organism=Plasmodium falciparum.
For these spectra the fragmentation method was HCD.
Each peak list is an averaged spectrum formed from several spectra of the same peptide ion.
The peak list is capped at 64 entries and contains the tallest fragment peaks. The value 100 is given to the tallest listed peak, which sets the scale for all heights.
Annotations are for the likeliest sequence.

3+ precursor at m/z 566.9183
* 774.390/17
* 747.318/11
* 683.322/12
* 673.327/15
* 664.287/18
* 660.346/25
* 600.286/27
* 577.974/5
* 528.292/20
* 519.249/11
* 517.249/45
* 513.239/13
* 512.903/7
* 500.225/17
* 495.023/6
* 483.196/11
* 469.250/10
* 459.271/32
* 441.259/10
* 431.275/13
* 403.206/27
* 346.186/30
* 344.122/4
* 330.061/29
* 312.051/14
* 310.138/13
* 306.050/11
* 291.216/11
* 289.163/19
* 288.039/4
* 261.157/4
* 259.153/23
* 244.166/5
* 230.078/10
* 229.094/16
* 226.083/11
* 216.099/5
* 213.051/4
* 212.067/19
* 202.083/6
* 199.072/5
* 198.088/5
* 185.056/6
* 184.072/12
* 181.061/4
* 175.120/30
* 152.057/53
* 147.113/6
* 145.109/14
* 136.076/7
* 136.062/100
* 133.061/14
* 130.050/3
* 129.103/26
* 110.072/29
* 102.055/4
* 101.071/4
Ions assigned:
- y1, 175.120
- y2, 289.163
- y3, 403.206
- y4, 517.249
- y5, 664.287
- b1, 259.153
- b2, 346.186
- b3, 459.271
- b5, 660.346
- b6, 774.390
- y4-NH3, 500.225
- y5-CH4SO, 600.286
- y6-CH4SO, 747.318
- b3-H2O, 441.259
- b4-H2O, 528.292
- a3, 431.275
- tag ion, 145.109
Peptide: [+144.1021]-NSISNNNM[+15.9949]M[+15.9949]NNNR
Probability: 99%
Other possibilities: none found
Bonds covered: 10 of 12